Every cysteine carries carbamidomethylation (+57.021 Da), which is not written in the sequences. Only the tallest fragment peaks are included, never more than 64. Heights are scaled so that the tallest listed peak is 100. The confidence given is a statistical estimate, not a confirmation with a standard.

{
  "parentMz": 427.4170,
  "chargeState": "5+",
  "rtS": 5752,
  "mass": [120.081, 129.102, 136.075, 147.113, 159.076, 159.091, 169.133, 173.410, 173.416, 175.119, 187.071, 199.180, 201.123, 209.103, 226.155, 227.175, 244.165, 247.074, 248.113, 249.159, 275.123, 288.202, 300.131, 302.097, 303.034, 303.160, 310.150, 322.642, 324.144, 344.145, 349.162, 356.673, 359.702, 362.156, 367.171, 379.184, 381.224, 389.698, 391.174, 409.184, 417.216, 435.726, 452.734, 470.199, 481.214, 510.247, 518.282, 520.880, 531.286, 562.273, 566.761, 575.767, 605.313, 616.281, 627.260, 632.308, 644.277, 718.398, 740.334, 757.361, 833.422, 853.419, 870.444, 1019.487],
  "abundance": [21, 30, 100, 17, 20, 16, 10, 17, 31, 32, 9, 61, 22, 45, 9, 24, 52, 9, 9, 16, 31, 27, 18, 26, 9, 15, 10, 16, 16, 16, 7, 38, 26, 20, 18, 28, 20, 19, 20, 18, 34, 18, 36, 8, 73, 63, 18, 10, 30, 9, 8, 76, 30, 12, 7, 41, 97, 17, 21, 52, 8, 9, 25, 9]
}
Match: HATGNYIIIMDADLSHHPK
Estimated confidence: 0.99
Mods: none
Elemental formula: C94H145N27O28S
Theoretical neutral mass: 2132.0473 Da
Mass error: +0.6 ppm
Share of listed intensity explained: 77%
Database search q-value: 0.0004
From protein: Dolichol-phosphate mannosyltransferase subunit 1 (DPM1, O60762)
Location: 108-126
Neutral mass: 2132.049 Da
Identified fragments: 129.102 is y1-H2O; 136.075 is Imm-Y; 147.113 is y1; 159.076 is int(TG); 187.071 is int(DA); 199.180 is int(II-CO); 201.123 is int(LS); 209.103 is b2; 226.155 is y2-H2O; 227.175 is int(II); 244.165 is y2; 247.074 is int(MD); 275.123 is int(HH); 302.097 is int(DAD); 303.160 is y5²⁺; 310.150 is b3; 322.642 is b6²⁺; 344.145 is int(SHH-H2O); 349.162 is b4-H2O; 359.702 is y6²⁺; 362.156 is int(SHH); 367.171 is b4; 379.184 is b7²⁺; 381.224 is y3; 417.216 is y7²⁺; 435.726 is b8²⁺; 452.734 is y8²⁺; 481.214 is b5; 510.247 is y9²⁺; 518.282 is y4; 566.761 is y10-H2O²⁺; 575.767 is y10²⁺; 605.313 is y5; 616.281 is a6; 632.308 is y11²⁺; 644.277 is b6; 718.398 is y6; 740.334 is b7-NH3; 757.361 is b7; 833.422 is y7; 853.419 is b8-NH3; 870.444 is b8; 1019.487 is y9

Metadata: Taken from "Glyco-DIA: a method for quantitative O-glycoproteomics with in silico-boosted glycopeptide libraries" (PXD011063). The analysed material came from Homo sapiens. Sample conditions: material: cells; extract: tryptic digest, VVA lectin enrichment (Tn glycopeptides). The sample was digested using trypsin. The instrument was Orbitrap Fusion, and the fragmentation method was HCD.